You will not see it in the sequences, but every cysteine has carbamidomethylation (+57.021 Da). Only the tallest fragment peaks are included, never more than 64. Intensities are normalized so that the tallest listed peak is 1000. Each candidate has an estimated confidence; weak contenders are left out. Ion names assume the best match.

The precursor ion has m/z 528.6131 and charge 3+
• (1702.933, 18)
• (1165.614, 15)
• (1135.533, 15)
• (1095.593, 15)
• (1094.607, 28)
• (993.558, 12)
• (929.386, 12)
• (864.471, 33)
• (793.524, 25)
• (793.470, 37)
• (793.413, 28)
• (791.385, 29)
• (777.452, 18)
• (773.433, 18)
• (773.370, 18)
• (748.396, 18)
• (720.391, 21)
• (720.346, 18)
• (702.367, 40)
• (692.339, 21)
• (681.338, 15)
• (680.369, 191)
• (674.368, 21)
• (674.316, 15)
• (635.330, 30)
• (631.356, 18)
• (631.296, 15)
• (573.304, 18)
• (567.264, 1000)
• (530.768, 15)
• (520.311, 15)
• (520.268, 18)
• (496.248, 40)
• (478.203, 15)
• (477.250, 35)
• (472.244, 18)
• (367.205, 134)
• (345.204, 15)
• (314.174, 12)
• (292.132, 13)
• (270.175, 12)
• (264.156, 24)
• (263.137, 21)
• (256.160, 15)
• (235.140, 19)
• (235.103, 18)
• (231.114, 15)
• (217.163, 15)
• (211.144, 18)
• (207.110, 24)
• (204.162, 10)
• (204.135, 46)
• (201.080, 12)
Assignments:
204.135  y2
256.160  b3
263.137  internal VY
314.174  internal EAL
367.205  y3
472.244  b5-H2O
496.248  y4
567.264  y5
573.304  b6-H2O
680.369  y6
702.367  b7-H2O
720.346  b7
773.370  b8-H2O
791.385  b8
793.470  y7
864.471  y8
993.558  y9
1094.607  y10
1095.593  y10 isotope
1165.614  y11
Shortlist:
#1 GVVYATEALLAEYGK | 0.99
Modifications: none; Molecular formula: C73H114N16O23; Monoisotopic mass: 1582.8243 Da; Explained intensity: 74%; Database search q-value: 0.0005; Source protein: Glutamate dehydrogenase (COLO4_37306, A0A1R3G2G2); Taxon: Corchorus olitorius; Neutral mass: 1582.817 Da; Order not shown by the fragments: G1-V3, G14-K15

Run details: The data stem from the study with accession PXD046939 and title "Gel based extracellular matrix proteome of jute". Sample from Corchorus olitorius. Recorded for this sample: strain: O-4; material: seedling. Proteins were subjected to digestion with trypsin. Instrument = TripleTOF 6600.